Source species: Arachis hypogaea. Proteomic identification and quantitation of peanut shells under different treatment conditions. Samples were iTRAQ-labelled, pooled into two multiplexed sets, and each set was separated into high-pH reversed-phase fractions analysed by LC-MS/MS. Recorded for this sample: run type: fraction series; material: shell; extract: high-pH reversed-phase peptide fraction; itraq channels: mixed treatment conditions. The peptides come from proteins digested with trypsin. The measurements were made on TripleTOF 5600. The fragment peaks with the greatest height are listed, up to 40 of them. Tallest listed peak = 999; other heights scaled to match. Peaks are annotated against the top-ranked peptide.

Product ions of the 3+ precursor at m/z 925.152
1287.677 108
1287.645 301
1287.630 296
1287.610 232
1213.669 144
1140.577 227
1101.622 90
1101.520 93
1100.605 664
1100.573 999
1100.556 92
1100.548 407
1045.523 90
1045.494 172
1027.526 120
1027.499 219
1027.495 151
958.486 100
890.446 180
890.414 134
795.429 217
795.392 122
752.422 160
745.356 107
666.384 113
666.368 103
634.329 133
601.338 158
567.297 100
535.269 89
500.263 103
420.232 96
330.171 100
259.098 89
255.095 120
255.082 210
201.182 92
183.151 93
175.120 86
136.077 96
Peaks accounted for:
y1 +R: 175.12
y5: 601.34
y8 +SSD: 890.45
y10 +PI: 1100.57
y11 +L: 1213.67
b1 +[iTRAQ8plex]-D: 420.23
b2 +F: 567.30
b3 +V: 666.38
b4 +E: 795.43
b5 +Y: 958.49
b6 +S: 1045.52
b8 +LE: 1287.65
y12-NH3++: 634.33
b6-H2O: 1027.50
b7-H2O: 1140.58
immonium Y: 136.08
Match: [iTRAQ8plex]-DFVEYSLEMAALPISSDANLQR
Conf.: near certain
Other candidates: none close
Modified residues: an iTRAQ 8-plex tag on the N-terminus; Molecular formula: C115[13C]7H193N30[15N]O40S; Bonds covered: 12 of 21